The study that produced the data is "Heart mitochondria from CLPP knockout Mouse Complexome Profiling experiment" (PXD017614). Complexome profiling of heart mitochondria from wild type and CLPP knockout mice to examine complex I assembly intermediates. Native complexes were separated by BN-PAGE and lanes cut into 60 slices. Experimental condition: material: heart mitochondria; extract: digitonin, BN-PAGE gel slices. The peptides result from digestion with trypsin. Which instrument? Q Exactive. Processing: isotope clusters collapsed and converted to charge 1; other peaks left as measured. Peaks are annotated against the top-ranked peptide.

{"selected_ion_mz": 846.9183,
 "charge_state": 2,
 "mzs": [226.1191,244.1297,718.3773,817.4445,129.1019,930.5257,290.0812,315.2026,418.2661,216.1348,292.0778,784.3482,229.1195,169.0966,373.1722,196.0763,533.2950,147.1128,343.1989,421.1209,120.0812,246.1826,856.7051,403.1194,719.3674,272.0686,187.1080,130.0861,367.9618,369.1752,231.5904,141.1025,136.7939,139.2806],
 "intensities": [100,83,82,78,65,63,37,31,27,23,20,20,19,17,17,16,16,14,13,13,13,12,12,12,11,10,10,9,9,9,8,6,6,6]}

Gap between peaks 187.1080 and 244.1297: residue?
Observed difference: 57.0217. Matching residue: glycine (G). Residue mass: 57.0215.

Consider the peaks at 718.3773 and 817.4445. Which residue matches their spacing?
The distance between the peaks is 99.0672, which fits the residue mass of valine (V), 99.0684.

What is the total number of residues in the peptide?
Residue count: 16.

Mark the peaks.
y1 (147.1128) | y2 (246.1826) | y4 (418.2661) | y5 (533.2950) | y7 (718.3773) | y8 (817.4445) | y9 (930.5257) | b2 (187.1080) | b3 (244.1297) | b4 (343.1989) | y1-H2O (129.1019) | y1-NH3 (130.0861) | b2-H2O (169.0966) | b3-H2O (226.1191) | a3 (216.1348) | a4 (315.2026) | VE internal (229.1195) | EC[Carbamidomethyl]-H2O internal (272.0686) | EC[Carbamidomethyl] internal (290.0812) | C[Carbamidomethyl]M internal (292.0778) | SGVE internal (373.1722) | EC[Carbamidomethyl]M internal (421.1209)

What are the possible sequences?
VSGVEC[Carbamidomethyl]MIVANDATVK
Chance of being right: 0.99

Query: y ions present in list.
y1, y2, y4, y5, y7, y8 and y9.

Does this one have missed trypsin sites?
No site was missed.